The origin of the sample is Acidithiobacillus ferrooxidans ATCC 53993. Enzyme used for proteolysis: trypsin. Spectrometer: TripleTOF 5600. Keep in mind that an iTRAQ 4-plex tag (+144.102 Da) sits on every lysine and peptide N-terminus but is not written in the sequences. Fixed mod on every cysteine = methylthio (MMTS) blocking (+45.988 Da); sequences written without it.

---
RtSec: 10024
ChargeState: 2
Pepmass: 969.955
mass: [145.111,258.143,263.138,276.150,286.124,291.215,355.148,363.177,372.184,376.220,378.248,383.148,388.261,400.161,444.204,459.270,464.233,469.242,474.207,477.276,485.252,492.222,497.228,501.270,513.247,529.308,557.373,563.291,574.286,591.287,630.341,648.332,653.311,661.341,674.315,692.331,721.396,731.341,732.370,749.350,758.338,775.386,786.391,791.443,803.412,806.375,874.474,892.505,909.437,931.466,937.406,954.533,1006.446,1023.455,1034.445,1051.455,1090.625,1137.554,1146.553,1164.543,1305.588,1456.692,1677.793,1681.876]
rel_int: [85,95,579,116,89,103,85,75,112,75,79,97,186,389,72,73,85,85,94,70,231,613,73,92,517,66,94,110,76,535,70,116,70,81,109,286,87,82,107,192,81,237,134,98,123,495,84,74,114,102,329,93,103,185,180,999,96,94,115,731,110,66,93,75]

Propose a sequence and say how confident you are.
MSEVTGGMNIPGMNLPF
Posterior probability: 0.99
Other possibilities: none close

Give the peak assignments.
[(1051.455, "b9"), (1164.543, "b10"), (492.222, "b3"), (263.138, "y2"), (591.287, "b4"), (513.247, "internal-PGMNL"), (806.375, "b7"), (400.161, "internal-PGMN"), (937.406, "b8"), (692.331, "b5"), (775.386, "y7"), (749.350, "b6"), (1034.445, "b9-NH3"), (276.150, "b1"), (1146.553, "b10-H2O"), (563.291, "a4"), (674.315, "b5-H2O"), (258.143, "internal-VTG"), (474.207, "b3-H2O"), (464.233, "a3"), (731.341, "b6-H2O"), (758.338, "y7-NH3"), (376.220, "y3"), (363.177, "b2")]

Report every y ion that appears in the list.
y2, y3 and y7.

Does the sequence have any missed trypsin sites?
Count: 0.

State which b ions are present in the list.
b1, b2, b3, b4, b5, b6, b7, b8, b9 and b10.

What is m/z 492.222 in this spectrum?
The signal at m/z 492.222 corresponds to b3, namely the first 3 residues (MSE), charge 1+.